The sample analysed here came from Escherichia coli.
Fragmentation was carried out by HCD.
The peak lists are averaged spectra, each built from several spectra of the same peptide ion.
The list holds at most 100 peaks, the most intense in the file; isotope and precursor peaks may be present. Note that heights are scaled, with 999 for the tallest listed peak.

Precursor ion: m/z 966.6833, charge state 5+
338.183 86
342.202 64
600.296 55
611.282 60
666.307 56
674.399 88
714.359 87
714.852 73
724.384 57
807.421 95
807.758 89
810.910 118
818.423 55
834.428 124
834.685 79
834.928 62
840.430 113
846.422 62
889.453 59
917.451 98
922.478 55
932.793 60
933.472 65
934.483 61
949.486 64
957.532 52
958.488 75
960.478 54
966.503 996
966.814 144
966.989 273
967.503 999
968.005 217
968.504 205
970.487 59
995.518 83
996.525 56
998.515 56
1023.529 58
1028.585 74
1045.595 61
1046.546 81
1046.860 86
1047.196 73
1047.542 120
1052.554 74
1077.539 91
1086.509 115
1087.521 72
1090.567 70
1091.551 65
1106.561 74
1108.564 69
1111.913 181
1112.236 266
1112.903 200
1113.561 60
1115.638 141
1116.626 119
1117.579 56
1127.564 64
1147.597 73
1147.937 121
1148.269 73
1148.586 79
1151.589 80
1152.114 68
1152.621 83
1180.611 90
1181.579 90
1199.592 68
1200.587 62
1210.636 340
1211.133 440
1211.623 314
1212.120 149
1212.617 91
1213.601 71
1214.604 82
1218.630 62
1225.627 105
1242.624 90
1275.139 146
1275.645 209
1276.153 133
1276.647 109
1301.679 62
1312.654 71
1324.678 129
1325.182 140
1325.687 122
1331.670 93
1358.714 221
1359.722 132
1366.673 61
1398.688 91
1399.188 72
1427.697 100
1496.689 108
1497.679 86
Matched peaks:
674.40,y6
1210.64,y21²⁺
807.42,y21³⁺
1275.14,y22²⁺
1324.68,y23²⁺
1046.55,y28³⁺
1111.91,y30³⁺
342.20,b3
846.42,b7
917.45,b8
1496.69,b13
1091.55,b20²⁺
666.31,b12-H2O²⁺
818.42,a7
889.45,a8
807.76,y21³⁺ 13C
1112.24,y30³⁺ 13C
1211.13,y21²⁺ 13C
1211.62,y21²⁺ 13C2
1212.12,y21²⁺ 13C3
1275.65,y22²⁺ 13C
1276.15,y22²⁺ 13C2
1276.65,y22²⁺ 13C3
1325.18,y23²⁺ 13C
1325.69,y23²⁺ 13C2
1497.68,b13 13C
Best hit: LIDYGFHAPTM[Oxidation]SFPVAGTLM[Oxidation]VEPTESESKVELDRFIDAMLAIR
Probability correct: 0.60